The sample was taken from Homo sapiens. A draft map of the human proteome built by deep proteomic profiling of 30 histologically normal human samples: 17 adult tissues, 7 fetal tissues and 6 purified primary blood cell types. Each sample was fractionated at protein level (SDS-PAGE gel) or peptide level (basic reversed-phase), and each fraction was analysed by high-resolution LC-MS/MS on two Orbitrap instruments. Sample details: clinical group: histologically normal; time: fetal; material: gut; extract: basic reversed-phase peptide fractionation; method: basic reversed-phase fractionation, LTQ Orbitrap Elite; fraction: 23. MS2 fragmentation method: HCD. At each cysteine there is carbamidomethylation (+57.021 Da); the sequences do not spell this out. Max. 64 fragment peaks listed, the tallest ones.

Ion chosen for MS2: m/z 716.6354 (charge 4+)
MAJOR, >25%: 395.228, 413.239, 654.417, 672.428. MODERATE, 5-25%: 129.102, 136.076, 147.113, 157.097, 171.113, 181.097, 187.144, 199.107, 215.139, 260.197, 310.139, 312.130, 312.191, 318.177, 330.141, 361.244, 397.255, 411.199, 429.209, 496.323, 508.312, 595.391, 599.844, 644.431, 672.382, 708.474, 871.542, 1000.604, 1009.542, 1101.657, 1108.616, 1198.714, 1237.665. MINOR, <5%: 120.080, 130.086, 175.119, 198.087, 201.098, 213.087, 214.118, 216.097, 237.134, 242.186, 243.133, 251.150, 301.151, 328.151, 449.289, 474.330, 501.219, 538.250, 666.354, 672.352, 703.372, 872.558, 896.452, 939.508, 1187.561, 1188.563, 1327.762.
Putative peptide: VGGSQPPDIDKTELVEPTEYLVVHLK (prob. 90%)
Calculated monoisotopic mass: 2862.5015 Da
Precursor mass error: +3.8 ppm
Source protein: Aminopeptidase N (ANPEP, P15144)
Protein positions: 142-167
Organism: Homo sapiens
Measured neutral mass: 2862.512 Da
Residues whose order the peaks leave open: V1-G2, P6-E16, P17-E19
Interpreted peaks: 129.102: a2; 130.086: y1-NH3; 136.076: immonium Y; 147.113: y1; 157.097: b2; 214.118: b3; 242.186: y2-H2O; 260.197: y2; 301.151: b4; 310.139: int. PPD; 328.151: int. EPT; 330.141: int. GGSQ; 397.255: y3; 411.199: b5-H2O; 429.209: b5; 449.289: int. LVVH; 496.323: y4; 538.250: int. PPDID; 595.391: y5; 599.844: y10++; 708.474: y6; 871.542: y7